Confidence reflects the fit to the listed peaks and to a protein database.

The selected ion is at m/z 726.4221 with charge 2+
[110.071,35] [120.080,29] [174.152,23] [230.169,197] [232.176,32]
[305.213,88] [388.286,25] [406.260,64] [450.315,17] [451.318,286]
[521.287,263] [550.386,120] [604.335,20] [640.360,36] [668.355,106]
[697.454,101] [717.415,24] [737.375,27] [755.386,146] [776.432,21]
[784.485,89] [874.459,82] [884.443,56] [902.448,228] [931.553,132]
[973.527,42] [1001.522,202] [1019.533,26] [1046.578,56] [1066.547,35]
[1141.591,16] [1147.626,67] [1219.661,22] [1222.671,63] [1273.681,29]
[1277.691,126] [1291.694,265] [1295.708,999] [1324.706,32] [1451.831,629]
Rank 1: [+304.2071]-TDFSFVK[+304.2071]
Estimated probability: 0.99
PTMs: a TMTpro tag on the N-terminus and a TMTpro tag on K7
Calculated mass: 1450.8317 Da
Error: -1.4 ppm
Bond coverage: 6 of 6
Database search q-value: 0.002
Observed mass: 1450.830 Da
Residues the ladder does not order: none
Peaks accounted for: imm F at 120.080, cleaved tag at 305.213, b(1) at 406.260, y(1) at 451.318, b(2) at 521.287, y(2) at 550.386, a(3) at 640.360, b(3) at 668.355, y(3) at 697.454, p-H2O^2 at 717.415, b(4)-H2O at 737.375, b(4) at 755.386, y(4) at 784.485, a(5) at 874.459, b(5)-H2O at 884.443, b(5) at 902.448, y(5) at 931.553, a(6) at 973.527, b(6) at 1001.522, y(6) at 1046.578, p at 1451.831

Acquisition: The digest was prepared with trypsin. Mass spectrometer used: Orbitrap Exploris 480. The software merged each recognised isotope cluster into one peak at charge 1.